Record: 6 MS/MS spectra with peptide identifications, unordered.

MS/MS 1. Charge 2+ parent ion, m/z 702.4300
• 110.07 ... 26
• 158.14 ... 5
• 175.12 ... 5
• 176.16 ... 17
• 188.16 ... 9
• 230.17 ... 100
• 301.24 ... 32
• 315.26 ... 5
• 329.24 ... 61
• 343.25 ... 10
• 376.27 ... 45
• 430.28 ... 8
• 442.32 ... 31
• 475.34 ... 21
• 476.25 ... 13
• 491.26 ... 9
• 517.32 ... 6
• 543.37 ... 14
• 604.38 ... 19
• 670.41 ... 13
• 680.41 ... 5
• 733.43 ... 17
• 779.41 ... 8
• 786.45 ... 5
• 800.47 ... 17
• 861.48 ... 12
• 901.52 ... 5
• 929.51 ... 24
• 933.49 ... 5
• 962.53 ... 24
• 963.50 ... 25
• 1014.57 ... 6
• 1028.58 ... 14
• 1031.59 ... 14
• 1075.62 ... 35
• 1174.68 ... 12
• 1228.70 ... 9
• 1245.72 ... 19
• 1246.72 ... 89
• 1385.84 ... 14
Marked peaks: y1 = 376.27, y2 = 475.34, y3 = 604.38, y4 = 733.43, y5 = 861.48, y6 = 962.53, y7 = 1075.62, b1 = 329.24, b2 = 442.32, b3 = 543.37, b5 = 800.47, b6 = 929.51, b7 = 1028.58, a1 = 301.24, a6 = 901.52, tag ion = 230.17
Peptide call: (+229.16)-VLTQEEVK(+229.16) (high)
Calculated monoisotopic mass: 1402.8437 Da
Mass error: +1.2 ppm

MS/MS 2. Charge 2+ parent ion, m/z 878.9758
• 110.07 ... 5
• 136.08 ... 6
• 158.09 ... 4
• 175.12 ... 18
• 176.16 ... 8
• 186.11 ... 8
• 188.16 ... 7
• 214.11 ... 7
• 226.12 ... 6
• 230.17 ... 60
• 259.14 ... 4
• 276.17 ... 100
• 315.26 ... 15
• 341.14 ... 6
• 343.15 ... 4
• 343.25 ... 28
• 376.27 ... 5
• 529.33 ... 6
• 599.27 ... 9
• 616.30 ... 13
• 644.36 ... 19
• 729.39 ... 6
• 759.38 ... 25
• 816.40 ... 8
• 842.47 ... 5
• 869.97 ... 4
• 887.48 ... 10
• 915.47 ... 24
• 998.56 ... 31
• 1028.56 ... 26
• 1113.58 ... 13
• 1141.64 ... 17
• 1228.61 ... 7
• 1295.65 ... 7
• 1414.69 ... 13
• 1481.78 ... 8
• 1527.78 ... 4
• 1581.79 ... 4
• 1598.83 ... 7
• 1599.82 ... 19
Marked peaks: y1 = 175.12, y2 = 276.17, y5 = 616.30, y6 = 729.39, y7 = 842.47, y9 = 998.56, y10 = 1113.58, y11 = 1228.61, y12 = 1414.69, b1 = 343.25, b2 = 529.33, b3 = 644.36, b4 = 759.38, b5 = 816.40, b6 = 915.47, b7 = 1028.56, b8 = 1141.64, b11 = 1481.78, y1-NH3 = 158.09, y2-NH3 = 259.14, y5-NH3 = 599.27, a1 = 315.26, a6 = 887.48, parent-H2O(2+) = 869.97, int(PQ) = 226.12, int(PQD) = 341.14, tag ion = 230.17
Peptide call: (+229.16)-LWDDGVILPQDTR (high)
Calculated monoisotopic mass: 1755.9358 Da
Mass error: +0.7 ppm

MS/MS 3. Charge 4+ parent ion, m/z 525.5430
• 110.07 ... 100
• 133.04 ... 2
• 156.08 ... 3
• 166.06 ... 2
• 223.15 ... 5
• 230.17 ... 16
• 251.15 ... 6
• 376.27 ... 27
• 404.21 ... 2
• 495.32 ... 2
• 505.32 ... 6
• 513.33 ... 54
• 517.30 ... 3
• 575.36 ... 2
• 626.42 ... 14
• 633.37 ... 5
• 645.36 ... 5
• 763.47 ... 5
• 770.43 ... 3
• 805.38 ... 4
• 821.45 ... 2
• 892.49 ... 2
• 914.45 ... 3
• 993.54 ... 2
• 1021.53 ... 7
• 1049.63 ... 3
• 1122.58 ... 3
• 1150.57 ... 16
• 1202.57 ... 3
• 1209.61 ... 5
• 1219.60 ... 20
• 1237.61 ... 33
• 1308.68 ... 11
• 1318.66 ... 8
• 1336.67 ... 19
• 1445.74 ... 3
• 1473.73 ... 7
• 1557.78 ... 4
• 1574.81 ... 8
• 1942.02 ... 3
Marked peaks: y1 = 376.27, y2 = 513.33, y3 = 626.42, y4 = 763.47, b5 = 821.45, b6 = 892.49, b7 = 1021.53, b8 = 1150.57, b9 = 1237.61, b10 = 1336.67, b11 = 1473.73, y2-H2O = 495.32, b9-H2O = 1219.60, b10-H2O = 1318.66, a7 = 993.54, a8 = 1122.58, a9 = 1209.61, a10 = 1308.68, a11 = 1445.74, int(HL-CO) = 223.15, int(HL) = 251.15, immonium H = 110.07, tag ion = 230.17
Peptide call: (+229.16)-RPHSNAEESVHLHK(+229.16) (high)
Calculated monoisotopic mass: 2098.1438 Da
Mass error: -0.4 ppm

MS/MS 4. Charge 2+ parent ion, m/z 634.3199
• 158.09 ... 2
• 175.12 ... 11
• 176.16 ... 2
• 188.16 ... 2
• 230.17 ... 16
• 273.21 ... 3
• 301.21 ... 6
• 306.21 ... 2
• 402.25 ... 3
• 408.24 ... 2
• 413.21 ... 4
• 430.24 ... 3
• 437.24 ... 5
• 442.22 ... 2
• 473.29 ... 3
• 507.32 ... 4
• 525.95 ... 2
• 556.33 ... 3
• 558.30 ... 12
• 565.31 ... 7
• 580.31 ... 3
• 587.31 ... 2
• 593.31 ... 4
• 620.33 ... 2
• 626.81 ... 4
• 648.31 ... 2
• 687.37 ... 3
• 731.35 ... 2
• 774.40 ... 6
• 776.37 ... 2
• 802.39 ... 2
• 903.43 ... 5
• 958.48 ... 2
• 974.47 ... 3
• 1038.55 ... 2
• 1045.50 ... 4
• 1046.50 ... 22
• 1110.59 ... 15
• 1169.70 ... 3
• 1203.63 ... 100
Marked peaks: y1 = 175.12, y4 = 430.24, y6 = 648.31, b1 = 301.21, b2 = 402.25, b3 = 473.29, b4 = 620.33, y1-NH3 = 158.09, y4-NH3 = 413.21, y7-CH4SO = 731.35, y8-CH4SO = 802.39, y9-CH4SO = 903.43, b4-CH4SO = 556.33, b5-CH4SO = 687.37, b6-CH4SO = 774.40, b8-CH4SO = 958.48, a1 = 273.21, tag ion = 230.17
Peptide call: (+229.16)-ATAM(+15.99)MSPSAR (fairly high)
Calculated monoisotopic mass: 1266.6263 Da
Mass error: -0.9 ppm

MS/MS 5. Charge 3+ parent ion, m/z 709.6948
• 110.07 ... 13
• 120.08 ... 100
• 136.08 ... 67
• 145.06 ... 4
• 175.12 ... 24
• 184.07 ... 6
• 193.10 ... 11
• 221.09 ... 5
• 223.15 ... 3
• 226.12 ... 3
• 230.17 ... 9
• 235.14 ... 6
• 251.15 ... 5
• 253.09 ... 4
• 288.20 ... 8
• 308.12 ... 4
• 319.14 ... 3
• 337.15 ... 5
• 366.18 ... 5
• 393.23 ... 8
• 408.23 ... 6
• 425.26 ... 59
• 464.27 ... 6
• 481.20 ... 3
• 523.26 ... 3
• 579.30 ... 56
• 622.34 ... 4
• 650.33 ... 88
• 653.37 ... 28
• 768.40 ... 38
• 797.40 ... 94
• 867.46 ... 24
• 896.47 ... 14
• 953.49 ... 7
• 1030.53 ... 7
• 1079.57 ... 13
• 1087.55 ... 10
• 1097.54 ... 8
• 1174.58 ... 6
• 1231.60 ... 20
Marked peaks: y1 = 175.12, y2 = 288.20, y3 = 425.26, y5 = 653.37, y6 = 768.40, y7 = 867.46, y8 = 1030.53, y9 = 1087.55, y10 = 1174.58, y11 = 1231.60, b1 = 393.23, b2 = 464.27, b3 = 579.30, b4 = 650.33, b5 = 797.40, b6 = 896.47, b7 = 953.49, b9 = 1097.54, y3-NH3 = 408.23, y4-NH3 = 523.26, a4 = 622.34, int(GS) = 145.06, int(GY-CO) = 193.10, int(GY) = 221.09, int(HI-CO) = 223.15, int(HI) = 251.15, int(DH) = 253.09, int(SGY) = 308.12, int(IDH) = 366.18, int(DIDH) = 481.20, immonium H = 110.07, immonium F = 120.08, immonium Y = 136.08, tag ion = 230.17
Peptide call: (+229.16)-YADAFVGSGYVDIDHIR (high)
Calculated monoisotopic mass: 2126.0636 Da
Mass error: -0.5 ppm

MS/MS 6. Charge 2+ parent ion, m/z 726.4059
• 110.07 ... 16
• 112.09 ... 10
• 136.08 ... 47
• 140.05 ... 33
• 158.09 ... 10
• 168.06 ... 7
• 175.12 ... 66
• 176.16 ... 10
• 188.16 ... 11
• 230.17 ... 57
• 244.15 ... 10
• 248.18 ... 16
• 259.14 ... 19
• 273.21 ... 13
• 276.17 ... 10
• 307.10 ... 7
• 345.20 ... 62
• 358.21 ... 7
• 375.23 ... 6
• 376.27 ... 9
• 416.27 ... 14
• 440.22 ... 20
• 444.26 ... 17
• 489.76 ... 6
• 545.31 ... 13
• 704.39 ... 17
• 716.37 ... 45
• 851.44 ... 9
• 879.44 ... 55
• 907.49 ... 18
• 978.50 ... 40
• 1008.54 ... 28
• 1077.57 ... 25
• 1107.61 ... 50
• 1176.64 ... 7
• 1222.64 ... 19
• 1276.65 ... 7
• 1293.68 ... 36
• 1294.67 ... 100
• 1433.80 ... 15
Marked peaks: y1 = 175.12, y2 = 276.17, y3 = 375.23, y8 = 907.49, y9 = 1008.54, y10 = 1107.61, b1 = 345.20, b2 = 444.26, b3 = 545.31, b5 = 716.37, b6 = 879.44, b7 = 978.50, b8 = 1077.57, b9 = 1176.64, y1-NH3 = 158.09, y2-NH3 = 259.14, y3-NH3 = 358.21, a2 = 416.27, a6 = 851.44, immonium R-NH3 = 112.09, immonium Y = 136.08, tag ion = 230.17
Peptide call: (+229.16)-DVTGNYVVVTR (high)
Calculated monoisotopic mass: 1450.7983 Da
Mass error: -0.7 ppm

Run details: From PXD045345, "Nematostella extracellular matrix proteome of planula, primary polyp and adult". The material is from Nematostella vectensis. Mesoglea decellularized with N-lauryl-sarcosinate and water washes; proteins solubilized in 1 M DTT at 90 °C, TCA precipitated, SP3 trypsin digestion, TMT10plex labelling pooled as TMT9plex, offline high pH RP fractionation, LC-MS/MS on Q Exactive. enzyme=trypsin. The spectra were recorded on Q Exactive.